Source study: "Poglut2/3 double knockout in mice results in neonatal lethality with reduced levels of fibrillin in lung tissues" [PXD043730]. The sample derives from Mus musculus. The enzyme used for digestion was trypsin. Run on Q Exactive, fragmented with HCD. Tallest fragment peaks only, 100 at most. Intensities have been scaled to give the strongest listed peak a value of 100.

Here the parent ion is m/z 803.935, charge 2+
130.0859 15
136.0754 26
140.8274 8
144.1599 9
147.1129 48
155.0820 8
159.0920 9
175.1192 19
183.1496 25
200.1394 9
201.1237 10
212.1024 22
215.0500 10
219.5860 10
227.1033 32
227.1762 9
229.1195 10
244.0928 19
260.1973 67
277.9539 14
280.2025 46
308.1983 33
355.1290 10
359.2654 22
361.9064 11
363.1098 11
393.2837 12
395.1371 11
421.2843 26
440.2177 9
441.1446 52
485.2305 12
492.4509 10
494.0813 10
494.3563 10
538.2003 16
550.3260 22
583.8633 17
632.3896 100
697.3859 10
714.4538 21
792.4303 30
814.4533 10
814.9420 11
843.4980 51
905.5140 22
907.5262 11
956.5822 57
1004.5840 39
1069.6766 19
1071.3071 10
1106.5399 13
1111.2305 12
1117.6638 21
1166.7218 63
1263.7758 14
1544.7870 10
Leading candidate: C(pyrocam)AEPPLLENQLVLK (0.75)
Observed mass: 1605.855 Da
What each peak is:
130.0859,y1-17
147.1129,y1
215.0500,b2
227.1033,int. EP
227.1762,int. LL
244.0928,int. EN
260.1973,y2
308.1983,int. PPL
359.2654,y3
421.2843,int. PPLL
441.1446,b4
538.2003,b5
550.3260,int. PPLLE
583.8633,y10^2
632.3896,y11^2
714.4538,y6
843.4980,y7
956.5822,y8
1069.6766,y9
1166.7218,y10
1263.7758,y11